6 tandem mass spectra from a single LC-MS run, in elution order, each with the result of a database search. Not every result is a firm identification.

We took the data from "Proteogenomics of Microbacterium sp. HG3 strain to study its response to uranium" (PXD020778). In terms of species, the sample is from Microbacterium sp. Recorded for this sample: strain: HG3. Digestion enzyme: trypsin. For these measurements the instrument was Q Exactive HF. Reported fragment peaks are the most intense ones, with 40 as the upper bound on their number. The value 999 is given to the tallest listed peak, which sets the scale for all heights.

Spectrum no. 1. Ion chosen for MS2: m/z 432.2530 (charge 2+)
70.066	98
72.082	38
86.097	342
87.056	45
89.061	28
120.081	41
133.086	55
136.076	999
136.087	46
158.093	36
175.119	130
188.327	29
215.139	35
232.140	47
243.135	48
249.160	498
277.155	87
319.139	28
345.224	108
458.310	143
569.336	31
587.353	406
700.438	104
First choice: YLELLGR, 0.99
Theoretical neutral mass: 862.4913 Da
Precursor mass error: +0.2 ppm
Backbone bonds with an ion: 6 of 6
Residues whose order the peaks leave open: none
What each peak is: 175.12: y1; 232.14: y2; 345.22: y3; 458.31: y4; 587.35: y5; 700.44: y6; 277.16: b2; 158.09: y1-NH3; 569.34: y5-H2O; 249.16: a2; 215.14: int. LE-CO; 243.14: int. LE; 86.10: imm. L/I; 136.08: imm. Y

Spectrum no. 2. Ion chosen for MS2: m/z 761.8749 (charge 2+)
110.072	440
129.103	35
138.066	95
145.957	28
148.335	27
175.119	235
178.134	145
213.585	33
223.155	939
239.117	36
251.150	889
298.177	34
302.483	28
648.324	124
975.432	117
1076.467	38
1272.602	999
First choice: HLPVTPDDTWWR, 0.90
Theoretical neutral mass: 1521.7365 Da
Precursor mass error: -0.8 ppm
Backbone bonds with an ion: 4 of 11
Residues whose order the peaks leave open: H1-L2, P3-T5, P6-D8, T9-W11
What each peak is: 175.12: y1; 648.32: y4; 975.43: y7; 1272.60: y10; 251.15: b2; 223.16: a2; 298.18: int. PVT; 110.07: imm. H

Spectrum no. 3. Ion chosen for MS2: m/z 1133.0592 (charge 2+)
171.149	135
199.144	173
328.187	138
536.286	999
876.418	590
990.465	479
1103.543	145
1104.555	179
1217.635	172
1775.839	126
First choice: VVEYGTADDVILNPQDPYTR, 0.90
Theoretical neutral mass: 2264.0961 Da
Precursor mass error: +3.4 ppm
Backbone bonds with an ion: 6 of 19
Residues whose order the peaks leave open: Y4-I11, P14-D16, P17-R20
What each peak is: 536.29: y4; 876.42: y7; 990.47: y8; 1103.54: y9; 199.14: b2; 328.19: b3; 171.15: a2; 1104.56: y9 isotope

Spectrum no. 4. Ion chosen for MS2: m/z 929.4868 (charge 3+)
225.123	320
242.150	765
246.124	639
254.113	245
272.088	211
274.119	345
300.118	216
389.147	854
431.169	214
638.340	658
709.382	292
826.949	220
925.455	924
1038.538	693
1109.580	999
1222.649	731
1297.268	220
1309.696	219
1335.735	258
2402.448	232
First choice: LQTSSALSTGDYQVLLALSEAPGHTAR, 0.90
Theoretical neutral mass: 2785.4246 Da
Precursor mass error: +5.0 ppm
Backbone bonds with an ion: 8 of 26
Residues whose order the peaks leave open: L1-Q2, T3-V14, S19-E20, P22-R27
What each peak is: 638.34: y6; 709.38: y7; 925.46: y9; 1038.54: y10; 1109.58: y11; 1222.65: y12; 1335.74: y13; 242.15: b2; 225.12: b2-NH3

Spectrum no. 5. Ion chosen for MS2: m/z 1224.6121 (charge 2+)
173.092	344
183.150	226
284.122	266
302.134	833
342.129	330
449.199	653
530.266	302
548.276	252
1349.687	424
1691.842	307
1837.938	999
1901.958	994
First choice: TAEFVPLPEDPAGFVSGM(ox)IEGLR, 0.60
What each peak is: 1349.69: y13; 173.09: b2; 302.13: b3; 449.20: b4; 548.28: b5; 284.12: b3-H2O; 530.27: b5-H2O; 342.13: int. PED

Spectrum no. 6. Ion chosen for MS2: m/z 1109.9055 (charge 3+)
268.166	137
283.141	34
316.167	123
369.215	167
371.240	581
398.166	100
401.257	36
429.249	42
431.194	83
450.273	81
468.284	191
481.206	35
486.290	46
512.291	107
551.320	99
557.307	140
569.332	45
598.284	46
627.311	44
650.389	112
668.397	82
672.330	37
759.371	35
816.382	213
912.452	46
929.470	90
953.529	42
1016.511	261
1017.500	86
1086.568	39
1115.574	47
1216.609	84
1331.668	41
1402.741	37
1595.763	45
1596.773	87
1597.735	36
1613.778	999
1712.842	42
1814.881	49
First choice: ATLTVTVEGVDPFAITVPANDTVSLGSDADPVR, 0.90
Theoretical neutral mass: 3326.6882 Da
Precursor mass error: +1.9 ppm
Backbone bonds with an ion: 14 of 32
Residues whose order the peaks leave open: A1-V5, T6-D11, P12-T16, P18-N20, A29-D30, P31-R33
What each peak is: 371.24: y3; 557.31: y5; 672.33: y6; 759.37: y7; 816.38: y8; 929.47: y9; 1016.51: y10; 1115.57: y11; 1216.61: y12; 1331.67: y13; 1613.78: y16; 1712.84: y17; 486.29: b5; 1086.57: b11; 912.45: y9-NH3; 1595.76: y16-H2O; 1596.77: y16-NH3; 268.17: b3-H2O; 369.22: b4-H2O; 468.28: b5-H2O; 569.33: b6-H2O; 668.40: b7-H2O; 953.53: b10-H2O; 283.14: int. PAN; 316.17: int. PFA; 398.17: int. PAND; 429.25: int. PFAI; 431.19: int. DPFA; 598.28: int. PANDTV